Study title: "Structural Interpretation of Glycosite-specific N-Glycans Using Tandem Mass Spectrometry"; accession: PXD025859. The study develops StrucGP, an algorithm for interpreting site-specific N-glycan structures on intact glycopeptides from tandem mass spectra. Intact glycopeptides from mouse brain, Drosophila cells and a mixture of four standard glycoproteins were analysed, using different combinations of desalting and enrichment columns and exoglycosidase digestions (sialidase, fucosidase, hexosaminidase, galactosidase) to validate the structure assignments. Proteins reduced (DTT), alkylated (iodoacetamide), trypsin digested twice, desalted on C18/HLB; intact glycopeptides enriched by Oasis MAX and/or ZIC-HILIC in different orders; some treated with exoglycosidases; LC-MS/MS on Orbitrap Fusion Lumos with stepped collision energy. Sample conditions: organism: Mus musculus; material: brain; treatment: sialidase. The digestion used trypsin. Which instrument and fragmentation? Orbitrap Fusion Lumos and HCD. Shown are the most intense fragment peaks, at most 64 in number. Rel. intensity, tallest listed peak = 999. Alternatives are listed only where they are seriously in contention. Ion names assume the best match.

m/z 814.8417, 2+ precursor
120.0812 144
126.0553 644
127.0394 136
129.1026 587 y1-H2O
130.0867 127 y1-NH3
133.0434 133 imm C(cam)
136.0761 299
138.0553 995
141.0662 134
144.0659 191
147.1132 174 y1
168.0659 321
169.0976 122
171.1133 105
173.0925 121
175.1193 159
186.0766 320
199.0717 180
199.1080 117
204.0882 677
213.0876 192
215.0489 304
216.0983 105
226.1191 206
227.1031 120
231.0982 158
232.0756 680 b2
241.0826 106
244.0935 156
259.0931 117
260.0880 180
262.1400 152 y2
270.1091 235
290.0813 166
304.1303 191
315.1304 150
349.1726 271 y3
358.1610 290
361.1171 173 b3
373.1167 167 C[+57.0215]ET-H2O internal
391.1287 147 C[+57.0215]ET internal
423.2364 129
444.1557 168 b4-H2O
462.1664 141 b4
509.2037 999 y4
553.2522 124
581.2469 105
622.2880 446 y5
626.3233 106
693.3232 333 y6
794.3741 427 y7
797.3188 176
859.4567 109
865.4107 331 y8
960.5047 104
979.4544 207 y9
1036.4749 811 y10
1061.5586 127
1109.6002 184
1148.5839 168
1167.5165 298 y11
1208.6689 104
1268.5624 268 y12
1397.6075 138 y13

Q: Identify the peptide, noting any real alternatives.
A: AC[+57.0215]ETMGNATAIC[+57.0215]SDK 0.99

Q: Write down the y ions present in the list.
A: y1, y2, y3, y4, y5, y6, y7, y8, y9, y10, y11, y12 and y13.

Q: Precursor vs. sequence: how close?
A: Compared with the calculated m/z (814.8393), the error amounts to +3.0 ppm.

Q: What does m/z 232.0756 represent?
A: Identity of m/z 232.0756: b2 - the first 2 residues (AC), charge 1+.

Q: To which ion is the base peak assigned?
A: The annotation at m/z 509.2037 is y4, which stands for the last 4 residues (CSDK), charge 1+.